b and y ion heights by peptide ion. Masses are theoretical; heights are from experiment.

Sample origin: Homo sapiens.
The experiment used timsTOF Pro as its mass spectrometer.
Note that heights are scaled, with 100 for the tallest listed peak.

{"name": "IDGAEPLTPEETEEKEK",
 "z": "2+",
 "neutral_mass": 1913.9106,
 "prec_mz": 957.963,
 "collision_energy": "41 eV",
 "mz_array": [229.118, 276.155, 286.140, 357.177, 486.219, 533.293, 583.272, 662.336, 696.356, 797.404, 892.426, 1023.499, 1118.521, 1219.569, 1332.653, 1429.706],
 "intensity_array": [65, 44, 57, 100, 48, 51, 63, 42, 34, 85, 54, 30, 86, 53, 48, 67],
 "assignment": ["b2", "y2", "b3", "b4", "b5", "y4", "b6", "y5", "b7", "b8", "y7", "b10", "y9", "y10", "y11", "y12"]}

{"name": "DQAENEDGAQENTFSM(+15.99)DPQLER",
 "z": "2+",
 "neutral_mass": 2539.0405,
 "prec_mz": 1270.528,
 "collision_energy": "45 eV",
 "mz_array": [304.162, 558.215, 642.357, 687.258, 757.384, 802.285, 904.419, 930.344, 991.451, 1138.520, 1187.445, 1239.567, 1301.488, 1549.604, 1610.712],
 "intensity_array": [56, 59, 59, 56, 33, 42, 9, 40, 49, 33, 100, 29, 38, 12, 44],
 "assignment": ["y2", "b5", "y5", "b6", "y6", "b7", "y7", "b9", "y8", "y9", "b11", "y10", "b12", "b14", "y13"]}

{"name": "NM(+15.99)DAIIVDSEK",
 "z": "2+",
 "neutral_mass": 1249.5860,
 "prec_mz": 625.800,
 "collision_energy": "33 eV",
 "mz_array": [262.086, 276.155, 363.187, 377.113, 448.150, 478.214, 561.234, 577.283, 690.367, 803.451, 874.488, 989.515, 1104.488],
 "intensity_array": [21, 32, 41, 6, 28, 38, 24, 100, 76, 53, 9, 21, 12],
 "assignment": ["b2", "y2", "y3", "b3", "b4", "y4", "b5", "y5", "y6", "y7", "y8", "y9", "b10"]}

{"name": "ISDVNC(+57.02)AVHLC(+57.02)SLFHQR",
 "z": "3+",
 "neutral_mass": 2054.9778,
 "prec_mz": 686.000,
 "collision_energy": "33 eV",
 "mz_array": [201.123, 303.178, 316.150, 415.219, 440.236, 498.732, 529.262, 530.771, 587.305, 599.301, 635.289, 648.835, 684.354, 689.292, 700.389, 764.369, 787.421, 821.391, 870.925, 928.438, 947.452, 971.954, 996.457, 1060.536, 1197.595, 1296.663],
 "intensity_array": [21, 8, 39, 28, 20, 30, 5, 14, 34, 29, 13, 36, 15, 12, 9, 30, 31, 100, 39, 33, 15, 50, 31, 46, 19, 25],
 "assignment": ["b2", "y2", "b3", "b4", "y3", "b9++", "b5", "y8++", "y4", "y9++", "b11++", "y10++", "y11++", "b6", "y5", "y12++", "y6", "y13++", "y14++", "y15++", "y7", "y16++", "b9", "y8", "y9", "y10"]}

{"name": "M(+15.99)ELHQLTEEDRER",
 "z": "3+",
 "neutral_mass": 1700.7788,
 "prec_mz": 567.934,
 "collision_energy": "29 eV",
 "mz_array": [277.085, 288.148, 304.162, 352.670, 390.169, 417.191, 460.263, 467.715, 524.257, 527.228, 575.290, 588.286, 655.287, 656.816, 699.820, 704.332, 713.358, 764.341, 768.371, 777.879, 833.375, 934.422, 998.461, 1047.506, 1127.504],
 "intensity_array": [5, 9, 6, 22, 6, 4, 4, 8, 12, 9, 2, 46, 12, 100, 10, 9, 27, 8, 4, 9, 9, 1, 4, 5, 3],
 "assignment": ["b2", "y4++", "y2", "y5++", "b3", "y6++", "y3", "y7++", "y8++", "b4", "y4", "y9++", "b5", "y10++", "b11++", "y5", "y11++", "b12++", "b6", "y12++", "y6", "y7", "b8", "y8", "b9"]}

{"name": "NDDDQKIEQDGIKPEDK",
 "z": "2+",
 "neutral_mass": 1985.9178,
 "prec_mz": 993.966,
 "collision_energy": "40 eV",
 "mz_array": [460.131, 488.235, 588.190, 616.330, 716.285, 786.436, 829.369, 901.463, 958.411, 1029.521, 1201.497, 1271.648, 1499.697],
 "intensity_array": [92, 100, 57, 48, 16, 48, 89, 63, 60, 51, 21, 38, 44],
 "assignment": ["b4", "y4", "b5", "y5", "b6", "y7", "b7", "y8", "b8", "y9", "b10", "y11", "b13"]}